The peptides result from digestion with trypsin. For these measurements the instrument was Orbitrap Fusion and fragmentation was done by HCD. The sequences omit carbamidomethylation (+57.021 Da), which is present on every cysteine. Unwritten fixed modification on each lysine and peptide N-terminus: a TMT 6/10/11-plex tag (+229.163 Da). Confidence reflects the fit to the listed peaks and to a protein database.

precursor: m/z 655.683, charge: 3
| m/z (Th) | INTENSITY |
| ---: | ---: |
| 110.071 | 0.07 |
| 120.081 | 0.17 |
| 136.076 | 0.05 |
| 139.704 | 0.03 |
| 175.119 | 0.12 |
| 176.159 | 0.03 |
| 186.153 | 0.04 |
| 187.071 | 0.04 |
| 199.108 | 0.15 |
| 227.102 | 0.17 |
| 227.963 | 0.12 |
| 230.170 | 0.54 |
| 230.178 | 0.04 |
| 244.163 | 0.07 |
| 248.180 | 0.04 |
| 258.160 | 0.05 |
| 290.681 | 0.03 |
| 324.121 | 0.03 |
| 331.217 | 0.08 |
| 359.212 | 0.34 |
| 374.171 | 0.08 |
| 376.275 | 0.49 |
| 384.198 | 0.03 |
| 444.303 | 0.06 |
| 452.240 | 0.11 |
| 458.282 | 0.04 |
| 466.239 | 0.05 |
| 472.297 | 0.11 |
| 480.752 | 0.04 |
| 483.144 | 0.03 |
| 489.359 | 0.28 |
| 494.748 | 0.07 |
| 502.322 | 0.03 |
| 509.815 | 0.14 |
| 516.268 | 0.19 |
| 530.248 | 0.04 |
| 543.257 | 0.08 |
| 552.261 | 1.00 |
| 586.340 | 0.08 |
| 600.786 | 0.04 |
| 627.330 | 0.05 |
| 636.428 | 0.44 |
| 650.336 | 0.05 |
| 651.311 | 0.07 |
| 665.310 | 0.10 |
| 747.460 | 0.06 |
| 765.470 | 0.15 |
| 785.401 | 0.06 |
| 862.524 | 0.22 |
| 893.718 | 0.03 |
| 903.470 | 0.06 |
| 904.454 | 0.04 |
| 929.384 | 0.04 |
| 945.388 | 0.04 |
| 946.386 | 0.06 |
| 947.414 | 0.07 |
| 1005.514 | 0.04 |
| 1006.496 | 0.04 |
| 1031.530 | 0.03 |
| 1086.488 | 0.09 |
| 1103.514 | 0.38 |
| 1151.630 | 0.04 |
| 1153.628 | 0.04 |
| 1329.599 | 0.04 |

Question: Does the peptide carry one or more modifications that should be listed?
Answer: No modifications to list.

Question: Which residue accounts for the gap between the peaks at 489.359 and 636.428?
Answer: Delta = 147.069; match: phenylalanine (F) (residue mass 147.068).

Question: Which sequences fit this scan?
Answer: REETGEGDPEFIK (99%)

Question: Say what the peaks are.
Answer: 376.275 -> y1 +K; 489.359 -> y2 +I; 636.428 -> y3 +F; 765.470 -> y4 +E; 862.524 -> y5 +P; 258.160 -> b2 2+ +RE; 466.239 -> b6 2+; 494.748 -> b7 2+ +G; 1103.514 -> b8 +D; 552.261 -> b8 2+; 600.786 -> b9 2+ +P; 1329.599 -> b10 +E; 665.310 -> b10 2+; 747.460 -> y4-H2O; 627.330 -> b3-NH3; 785.401 -> b5-NH3; 1086.488 -> b8-NH3; 543.257 -> b8-H2O 2+; 187.071 -> GE internal; 199.108 -> PE-CO internal; 227.102 -> PE internal; 374.171 -> PEF internal; 120.081 -> imm F; 230.170 -> intact tag

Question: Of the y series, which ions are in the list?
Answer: y1, y2, y3, y4 and y5.

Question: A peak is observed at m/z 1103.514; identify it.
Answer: m/z 1103.514 is labelled b8, which refers to the first 8 residues (REETGEGD), charge 1+.

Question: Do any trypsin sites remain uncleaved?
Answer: Missed sites: 1, after R1.